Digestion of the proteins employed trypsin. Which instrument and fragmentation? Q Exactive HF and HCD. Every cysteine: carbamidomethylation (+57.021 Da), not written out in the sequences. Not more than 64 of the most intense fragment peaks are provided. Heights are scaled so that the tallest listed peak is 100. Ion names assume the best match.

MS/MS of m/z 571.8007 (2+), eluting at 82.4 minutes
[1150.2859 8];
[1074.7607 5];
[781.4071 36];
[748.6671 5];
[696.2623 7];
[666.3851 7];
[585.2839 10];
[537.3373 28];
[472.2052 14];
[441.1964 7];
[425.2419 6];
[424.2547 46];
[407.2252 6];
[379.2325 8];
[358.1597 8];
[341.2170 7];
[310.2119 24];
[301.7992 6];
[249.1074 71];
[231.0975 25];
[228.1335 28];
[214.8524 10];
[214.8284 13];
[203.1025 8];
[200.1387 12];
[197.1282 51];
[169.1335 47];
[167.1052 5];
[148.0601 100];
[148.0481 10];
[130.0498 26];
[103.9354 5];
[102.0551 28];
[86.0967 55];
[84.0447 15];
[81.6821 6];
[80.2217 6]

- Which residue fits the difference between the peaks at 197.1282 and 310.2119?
  Observed 113.0837, residue mass 113.0841, matched to leucine or isoleucine (L/I).

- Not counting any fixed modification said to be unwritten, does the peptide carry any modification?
  None.

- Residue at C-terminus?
  Glutamate, E.

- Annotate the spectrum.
  148.0601: y1 +E; 249.1074: y2 +T; 197.1282: b2 +PV; 310.2119: b3 +I; 424.2547: b4 +N; 537.3373: b5 +I; 666.3851: b6 +E; 781.4071: b7 +D; 130.0498: y1-H2O; 231.0975: y2-H2O; 407.2252: b4-NH3; 169.1335: a2; 200.1387: internal-IN-CO; 228.1335: internal-IN; 341.2170: internal-INI; 358.1597: internal-IED; 472.2052: internal-NIED; 84.0447: imm. E-H2O; 86.0967: imm. L/I; 102.0551: imm. E

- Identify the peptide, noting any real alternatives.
  #1 PVINIEDLTE: 99%